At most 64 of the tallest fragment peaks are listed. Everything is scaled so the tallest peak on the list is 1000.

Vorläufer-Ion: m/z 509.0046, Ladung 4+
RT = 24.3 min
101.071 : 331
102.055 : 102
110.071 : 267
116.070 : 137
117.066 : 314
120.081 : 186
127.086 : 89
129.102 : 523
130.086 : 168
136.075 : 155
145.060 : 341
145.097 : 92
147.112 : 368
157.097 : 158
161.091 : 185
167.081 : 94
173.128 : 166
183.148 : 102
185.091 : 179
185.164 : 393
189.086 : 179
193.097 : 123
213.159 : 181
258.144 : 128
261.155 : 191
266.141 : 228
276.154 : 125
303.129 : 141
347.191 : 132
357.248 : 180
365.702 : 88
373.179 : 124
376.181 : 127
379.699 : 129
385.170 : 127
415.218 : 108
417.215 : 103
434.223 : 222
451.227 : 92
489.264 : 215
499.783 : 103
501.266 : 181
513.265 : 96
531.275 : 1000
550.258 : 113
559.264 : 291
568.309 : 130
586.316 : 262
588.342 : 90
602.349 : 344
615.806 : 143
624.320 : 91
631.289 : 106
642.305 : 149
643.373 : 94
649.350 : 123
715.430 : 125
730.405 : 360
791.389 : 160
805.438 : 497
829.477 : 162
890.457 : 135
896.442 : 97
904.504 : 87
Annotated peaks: y(1)+ +K (147.112), y(2)+ +E (276.154), y(3)+ +A (347.191), y(4)+ +S (434.223), y(5)+ +P (531.275), y(5)++ (266.141), y(16)++ (896.442), b(2)+ +SG (145.060), b(12)++ (631.289), y(1)-H2O+ (129.102), y(1)-NH3+ (130.086), y(2)-H2O+ (258.144), y(5)-H2O+ (513.265), y(6)-NH3+ (642.305), b(15)-H2O++ (791.389), a(2)+ (117.066), PSAE internal (385.170), imm. Q (101.071), imm. E (102.055), imm. H (110.071)
Match: SGPSITEHVHSELQPSAEK, probability 99%
Modifications: none; Molecular formula: C86H137N25O32; Theoretical neutral mass: 2031.9861 Da; Mass error: +1.5 ppm; Intensity explained: 41%; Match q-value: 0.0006; Protein: Very long-chain specific acyl-CoA dehydrogenase, mitochondrial (LOC116295518, A0A6P8HV19)

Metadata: Species sampled: Actinia fragacea. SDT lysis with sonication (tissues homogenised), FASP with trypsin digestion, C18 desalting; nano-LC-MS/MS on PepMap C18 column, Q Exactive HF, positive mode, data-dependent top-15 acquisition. The sample: extract: SDT buffer protein extract, trypsin digest. The digest was prepared with trypsin. Acquisition instrument: Q Exactive HF.